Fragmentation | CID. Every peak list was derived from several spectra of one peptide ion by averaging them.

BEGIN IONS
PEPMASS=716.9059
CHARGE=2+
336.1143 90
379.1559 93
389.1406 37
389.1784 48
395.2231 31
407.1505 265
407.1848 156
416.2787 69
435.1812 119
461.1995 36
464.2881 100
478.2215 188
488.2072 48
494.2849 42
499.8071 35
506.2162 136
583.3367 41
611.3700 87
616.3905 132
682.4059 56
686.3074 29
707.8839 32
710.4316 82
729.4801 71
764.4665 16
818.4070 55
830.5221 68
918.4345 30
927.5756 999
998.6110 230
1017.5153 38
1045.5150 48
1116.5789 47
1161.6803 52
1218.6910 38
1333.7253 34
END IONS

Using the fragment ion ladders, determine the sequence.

The precursor is at m/z 716.9059, its charge is 2+, and its neutral mass is 1431.797 Da.

y ladder (C-terminus first), start = water + proton (19.018):
y? 416.2787: +397.2609 = an unread stretch
y? 616.3905: +200.1118 = a mass that would fit L/I + S, or T + V
y? 729.4801: +113.0896 = L/I
y? 830.5221: +101.0420 = T
y? 927.5756: +97.0535 = P
y? 998.6110: +71.0354 = A
y? 1161.6803: +163.0693 = Y
y? 1218.6910: +57.0107 = G
y? 1333.7253: +115.0343 = maybe D
Gap between the last y ion and the whole peptide (MH+): 99.08 = V

Beginning at a proton (1.007), read the b ions from the N-terminus:
b? 435.1812: +434.1739 = an unread stretch
b? 506.2162: +71.0350 = A
b? 918.4345: +412.2183 = an unread stretch
b? 1017.5153: +99.0808 = V
b? 1116.5789: +99.0636 = V
Last b -> MH+ - H2O (whole peptide): 298.22 = an unread stretch

Joining the ladders at b 918.4345 and y 616.3905: 101.01 = T

That gives V<gap 115.0343>GYAPTLTVV<gap 298.22>; these steps do not settle the rest. L stands for leucine or isoleucine, which have the same mass.

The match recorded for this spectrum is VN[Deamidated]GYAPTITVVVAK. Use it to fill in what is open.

- N[Deamidated]: calculated 115.027, observed 115.0343
- VAK: calculated 298.200, observed 298.22
The peptide's calculated mass is 1431.797 Da.

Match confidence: 99%
Identified fragments: {"int(N[Deamidated]GY)": 336.1143, "int(GYAP)": 389.1784, "int(N[Deamidated]GYA)": 407.1505, "a4": 407.1848, "y4": 416.2787, "b4": 435.1812, "y9²⁺": 464.2881, "a5": 478.2215, "b5-H2O": 488.2072, "y10²⁺": 499.8071, "b5": 506.2162, "int(PTITVV)": 611.3700, "y6": 616.3905, "b7-H2O": 686.3074, "prec-H2O²⁺": 707.8839, "y7": 729.4801, "y8": 830.5221, "b9": 918.4345, "y9": 927.5756, "y10": 998.6110, "b10": 1017.5153, "b11": 1116.5789, "y11": 1161.6803, "y12": 1218.6910, "y13": 1333.7253}